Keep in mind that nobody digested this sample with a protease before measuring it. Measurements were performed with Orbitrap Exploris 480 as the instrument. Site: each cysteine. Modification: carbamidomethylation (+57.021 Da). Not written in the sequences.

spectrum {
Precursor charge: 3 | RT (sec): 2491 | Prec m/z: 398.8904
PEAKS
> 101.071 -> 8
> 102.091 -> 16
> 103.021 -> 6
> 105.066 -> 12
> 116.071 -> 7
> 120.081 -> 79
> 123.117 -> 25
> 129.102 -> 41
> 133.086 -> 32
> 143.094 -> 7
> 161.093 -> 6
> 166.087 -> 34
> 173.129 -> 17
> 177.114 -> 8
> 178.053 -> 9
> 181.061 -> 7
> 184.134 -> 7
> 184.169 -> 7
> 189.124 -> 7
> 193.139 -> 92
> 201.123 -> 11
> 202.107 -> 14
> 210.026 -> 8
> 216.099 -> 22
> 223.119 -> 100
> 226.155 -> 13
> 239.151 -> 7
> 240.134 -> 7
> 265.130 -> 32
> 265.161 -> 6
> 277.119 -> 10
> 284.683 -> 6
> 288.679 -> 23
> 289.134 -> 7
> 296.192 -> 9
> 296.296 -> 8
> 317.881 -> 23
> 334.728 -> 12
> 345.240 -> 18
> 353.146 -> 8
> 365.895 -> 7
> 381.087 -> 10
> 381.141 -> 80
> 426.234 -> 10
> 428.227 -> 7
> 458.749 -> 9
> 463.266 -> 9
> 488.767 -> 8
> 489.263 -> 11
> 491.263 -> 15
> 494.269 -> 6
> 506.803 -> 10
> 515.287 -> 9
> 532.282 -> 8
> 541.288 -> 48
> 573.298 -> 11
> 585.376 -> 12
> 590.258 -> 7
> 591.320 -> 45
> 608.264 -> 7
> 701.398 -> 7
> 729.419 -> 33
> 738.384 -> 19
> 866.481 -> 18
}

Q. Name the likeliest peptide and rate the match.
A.
1) LSQKFPKAEF, 99%

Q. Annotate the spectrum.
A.
  101.071 immonium Q
  120.081 immonium F
  166.087 y_1+
  173.129 a_2+
  201.123 b_2+
  277.119 y_2-H2O+
  426.234 internal PKAE
  488.767 y_8-H2O++
  489.263 y_8-NH3++
  491.263 internal SQKF
  494.269 y_4+
  515.287 b_9++
  532.282 y_9-H2O++
  541.288 y_9++
  573.298 y_5-H2O+
  591.320 y_5+
  701.398 b_6+
  738.384 y_6+
  866.481 y_7+